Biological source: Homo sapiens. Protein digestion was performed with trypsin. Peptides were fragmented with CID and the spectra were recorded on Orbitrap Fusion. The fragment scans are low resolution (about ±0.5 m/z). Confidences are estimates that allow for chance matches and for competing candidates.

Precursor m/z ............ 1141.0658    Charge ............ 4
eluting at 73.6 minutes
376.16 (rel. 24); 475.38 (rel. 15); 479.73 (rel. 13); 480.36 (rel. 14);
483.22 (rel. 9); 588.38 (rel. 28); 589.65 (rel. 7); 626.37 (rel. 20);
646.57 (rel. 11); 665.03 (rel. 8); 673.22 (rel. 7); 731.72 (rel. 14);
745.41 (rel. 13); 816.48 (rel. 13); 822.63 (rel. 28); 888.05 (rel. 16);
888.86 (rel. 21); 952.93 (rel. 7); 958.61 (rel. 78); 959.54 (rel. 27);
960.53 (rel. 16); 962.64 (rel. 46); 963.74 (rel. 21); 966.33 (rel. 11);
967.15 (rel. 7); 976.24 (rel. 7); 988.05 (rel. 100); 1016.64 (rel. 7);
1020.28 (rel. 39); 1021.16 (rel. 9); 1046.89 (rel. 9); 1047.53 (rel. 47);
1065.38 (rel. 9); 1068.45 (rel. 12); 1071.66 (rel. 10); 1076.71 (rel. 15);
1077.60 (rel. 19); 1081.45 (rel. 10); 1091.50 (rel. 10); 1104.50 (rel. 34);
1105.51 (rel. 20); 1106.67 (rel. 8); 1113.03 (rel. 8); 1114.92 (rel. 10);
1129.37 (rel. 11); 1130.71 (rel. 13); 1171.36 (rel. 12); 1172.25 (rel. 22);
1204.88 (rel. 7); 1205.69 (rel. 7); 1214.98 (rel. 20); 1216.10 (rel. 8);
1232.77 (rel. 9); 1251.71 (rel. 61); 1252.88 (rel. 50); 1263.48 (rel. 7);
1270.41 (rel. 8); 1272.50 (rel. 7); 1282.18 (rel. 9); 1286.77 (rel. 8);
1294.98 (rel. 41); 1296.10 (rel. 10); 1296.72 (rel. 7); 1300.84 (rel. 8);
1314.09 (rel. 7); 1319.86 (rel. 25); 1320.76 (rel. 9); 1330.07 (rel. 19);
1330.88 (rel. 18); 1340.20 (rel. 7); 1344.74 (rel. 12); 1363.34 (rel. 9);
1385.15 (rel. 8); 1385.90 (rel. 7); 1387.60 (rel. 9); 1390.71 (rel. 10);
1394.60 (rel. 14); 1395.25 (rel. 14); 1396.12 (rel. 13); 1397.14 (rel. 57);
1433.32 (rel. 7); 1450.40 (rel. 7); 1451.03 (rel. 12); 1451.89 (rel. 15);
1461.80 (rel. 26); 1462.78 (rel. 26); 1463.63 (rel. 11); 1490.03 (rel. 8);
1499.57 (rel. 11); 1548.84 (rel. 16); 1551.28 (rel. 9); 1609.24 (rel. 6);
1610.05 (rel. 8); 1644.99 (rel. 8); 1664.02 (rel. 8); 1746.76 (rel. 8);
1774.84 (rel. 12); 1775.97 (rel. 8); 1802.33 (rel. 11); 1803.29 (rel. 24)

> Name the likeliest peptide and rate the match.
[TMT6plex]-GPVYVAC[Carbamidomethyl]QFPISLLQAC[Carbamidomethyl]SGMNDPDFGYSQGNPC[Carbamidomethyl]ILVK[TMT6plex]
Estimated confidence: near certain, 99%

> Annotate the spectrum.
{"y6": 958.61, "b9": 1251.71, "b9 M+1": 1252.88, "y15 2+": 962.64, "y21 2+": 1294.98, "y16 2+": 1020.28, "b8": 1104.50, "y3": 588.38, "y6 M+1": 959.54, "b11": 1461.80, "b11 M+1": 1462.78, "b22 2+": 1319.86, "y1": 376.16, "b8 M+1": 1105.51, "y22 2+": 1330.07, "b12": 1548.84, "y2": 475.38, "y23 2+": 1394.60, "b6": 816.48, "b5": 745.41, "b19-H2O 2+": 1130.71, "y19 2+": 1171.36, "y10": 1344.74, "b14": 1774.84, "b31 2+": 1802.33, "b3": 483.22, "y23-H2O 2+": 1385.15, "b14 M+1": 1775.97, "b27 2+": 1609.24}

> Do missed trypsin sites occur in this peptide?
It has none.

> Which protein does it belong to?
Sodium/potassium-transporting ATPase subunit beta-3 (ATP1B3, P54709), residues 138 to 174.

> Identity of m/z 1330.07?
The signal at m/z 1330.07 corresponds to y22 2+, namely the last 22 residues (ACSGMNDPDFGYSQGNPCILVK), charge 2+.

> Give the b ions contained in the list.
b3, b5, b6, b8, b9, b11, b12, b14, b22, b27 and b31.